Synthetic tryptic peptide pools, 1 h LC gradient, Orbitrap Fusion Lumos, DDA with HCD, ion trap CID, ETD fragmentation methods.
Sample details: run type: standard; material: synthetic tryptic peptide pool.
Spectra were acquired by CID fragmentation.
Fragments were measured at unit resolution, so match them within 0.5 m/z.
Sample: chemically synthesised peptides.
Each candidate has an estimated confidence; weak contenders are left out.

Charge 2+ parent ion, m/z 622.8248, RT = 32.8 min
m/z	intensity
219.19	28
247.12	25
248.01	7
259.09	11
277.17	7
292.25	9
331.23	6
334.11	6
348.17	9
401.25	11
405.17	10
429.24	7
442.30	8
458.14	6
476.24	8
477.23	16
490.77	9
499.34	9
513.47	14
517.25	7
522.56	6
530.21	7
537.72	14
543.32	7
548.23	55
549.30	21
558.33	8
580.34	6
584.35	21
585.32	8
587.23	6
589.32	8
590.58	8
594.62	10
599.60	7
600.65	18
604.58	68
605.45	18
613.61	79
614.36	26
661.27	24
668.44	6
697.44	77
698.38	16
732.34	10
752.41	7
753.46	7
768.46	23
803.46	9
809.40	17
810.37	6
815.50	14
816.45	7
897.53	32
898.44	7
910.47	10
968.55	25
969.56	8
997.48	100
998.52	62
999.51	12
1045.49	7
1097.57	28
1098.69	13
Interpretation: AKLEAAIAEAEE
Assignment confidence: confident
Mods: none
Calculated mass: 1243.6296 Da
Mass error: +4.4 ppm
Share of listed intensity explained: 46%
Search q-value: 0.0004
Annotation: y2 = 277.17 | y3 = 348.17 | y4 = 477.23 | y5 = 548.23 | y6 = 661.27 | y7 = 732.34 | y8 = 803.46 | y10 = 1045.49 | y11(2+) = 587.23 | b4 = 442.30 | b6 = 584.35 | b7 = 697.44 | b8 = 768.46 | b9 = 897.53 | b10 = 968.55 | b11 = 1097.57 | y2-H2O = 259.09 | y5-H2O = 530.21 | p-H2O(2+) = 613.61 | y5+i = 549.30 | b6+i = 585.32 | b7+i = 698.38 | b9+i = 898.44 | b10+i = 969.56 | b11+i = 1098.69